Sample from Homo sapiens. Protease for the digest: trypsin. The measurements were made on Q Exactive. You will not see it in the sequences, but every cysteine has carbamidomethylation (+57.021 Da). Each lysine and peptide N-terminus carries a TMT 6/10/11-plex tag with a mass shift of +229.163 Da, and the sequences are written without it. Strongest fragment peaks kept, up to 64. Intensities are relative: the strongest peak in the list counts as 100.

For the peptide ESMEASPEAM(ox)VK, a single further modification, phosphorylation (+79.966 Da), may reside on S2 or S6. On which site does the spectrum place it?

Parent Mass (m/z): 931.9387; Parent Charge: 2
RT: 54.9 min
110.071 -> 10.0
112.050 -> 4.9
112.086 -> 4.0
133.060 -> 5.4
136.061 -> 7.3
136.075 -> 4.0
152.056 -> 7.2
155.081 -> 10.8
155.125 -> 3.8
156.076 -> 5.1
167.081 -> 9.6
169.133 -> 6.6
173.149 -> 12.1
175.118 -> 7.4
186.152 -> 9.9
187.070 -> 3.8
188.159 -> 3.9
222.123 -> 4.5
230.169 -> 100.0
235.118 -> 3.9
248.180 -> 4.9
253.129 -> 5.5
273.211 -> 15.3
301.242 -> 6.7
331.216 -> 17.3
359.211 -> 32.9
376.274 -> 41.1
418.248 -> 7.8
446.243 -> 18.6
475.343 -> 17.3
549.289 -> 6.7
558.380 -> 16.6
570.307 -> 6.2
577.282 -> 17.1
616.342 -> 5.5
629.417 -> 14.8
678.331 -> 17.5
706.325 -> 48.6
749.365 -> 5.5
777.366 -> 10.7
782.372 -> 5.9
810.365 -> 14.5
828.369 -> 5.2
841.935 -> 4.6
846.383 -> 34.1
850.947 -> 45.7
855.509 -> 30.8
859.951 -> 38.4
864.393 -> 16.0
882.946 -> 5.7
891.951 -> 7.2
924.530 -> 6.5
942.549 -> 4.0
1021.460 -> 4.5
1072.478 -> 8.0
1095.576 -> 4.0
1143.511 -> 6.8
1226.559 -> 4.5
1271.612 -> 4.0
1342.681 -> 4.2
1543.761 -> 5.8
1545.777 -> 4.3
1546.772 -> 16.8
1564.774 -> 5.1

The site of modification is S6; the peptide is ESMEAS(ph)PEAM(ox)VK. Take b2 at 446.243, b3 at 577.282 and b4 at 706.325: this evidence fits S6 and not S2.

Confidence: 99%
Peak annotations: y1 +K 376.27, y2 +V 475.34, b1 +E 359.21, b2 +S 446.24, b3 +M 577.28, b4 +E 706.33, b5 +A 777.37, y3-CH4SO 558.38, y4-CH4SO 629.42, y6-CH4SO 855.51, b6-H3PO4 846.38, b8-H3PO4 1072.48, b9-H3PO4 1143.51, a1 331.22, a2 418.25, a3 549.29, a4 678.33, a5 749.37, precursor-H3PO4^2 882.95, tag ion 230.17